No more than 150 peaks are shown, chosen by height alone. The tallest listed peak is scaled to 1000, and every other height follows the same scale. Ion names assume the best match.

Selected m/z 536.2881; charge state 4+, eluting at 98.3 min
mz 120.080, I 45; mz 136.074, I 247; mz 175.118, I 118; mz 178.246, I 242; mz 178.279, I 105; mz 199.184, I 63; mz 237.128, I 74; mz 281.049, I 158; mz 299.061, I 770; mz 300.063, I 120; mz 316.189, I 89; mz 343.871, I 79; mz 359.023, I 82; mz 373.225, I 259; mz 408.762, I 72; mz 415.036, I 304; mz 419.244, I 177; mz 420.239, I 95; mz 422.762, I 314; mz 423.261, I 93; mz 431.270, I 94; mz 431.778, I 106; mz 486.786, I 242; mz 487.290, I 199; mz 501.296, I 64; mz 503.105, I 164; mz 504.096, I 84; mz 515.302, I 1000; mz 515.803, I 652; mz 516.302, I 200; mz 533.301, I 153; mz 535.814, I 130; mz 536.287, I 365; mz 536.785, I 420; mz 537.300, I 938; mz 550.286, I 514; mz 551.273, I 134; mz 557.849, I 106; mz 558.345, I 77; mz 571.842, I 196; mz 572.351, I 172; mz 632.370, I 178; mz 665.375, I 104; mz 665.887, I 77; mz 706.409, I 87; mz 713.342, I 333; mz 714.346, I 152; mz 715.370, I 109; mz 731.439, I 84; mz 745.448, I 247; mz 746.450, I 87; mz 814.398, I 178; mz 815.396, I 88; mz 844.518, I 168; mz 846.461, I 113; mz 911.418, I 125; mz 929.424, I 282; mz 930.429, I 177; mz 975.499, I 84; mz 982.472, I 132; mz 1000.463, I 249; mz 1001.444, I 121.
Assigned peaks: 175.118 (y1); 419.244 (y3); 550.286 (y4); 713.342 (y5); 814.398 (y6); 929.424 (y7); 1000.463 (y8); 745.448 (b7); 373.225 (b7^2); 844.518 (b8); 422.762 (b8^2); 486.786 (b9^2); 515.302 (b10^2); 343.871 (b10^3); 571.842 (b11^2); 911.418 (y7-18); 536.287 (parent^4); 136.074 (imm(Y)); 423.261 (b8^2+i); 487.290 (b9^2+i); 515.803 (b10^2+i); 516.302 (b10^2+2i); 714.346 (y5+i); 746.450 (b7+i); 815.396 (y6+i); 930.429 (y7+i)
ID: HRPIALGVQGLADTYMMLR
Confidence: 99%
Lower-ranked matches: none in contention
Cleavages seen: 11 of 18 | Measured neutral mass: 2141.123 Da | Order taken from the database: H1-G7, M17-L18

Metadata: Conditions of this sample: organism: Saccharomyces cerevisiae. The protease here was trypsin. Fragmentation was done with HCD.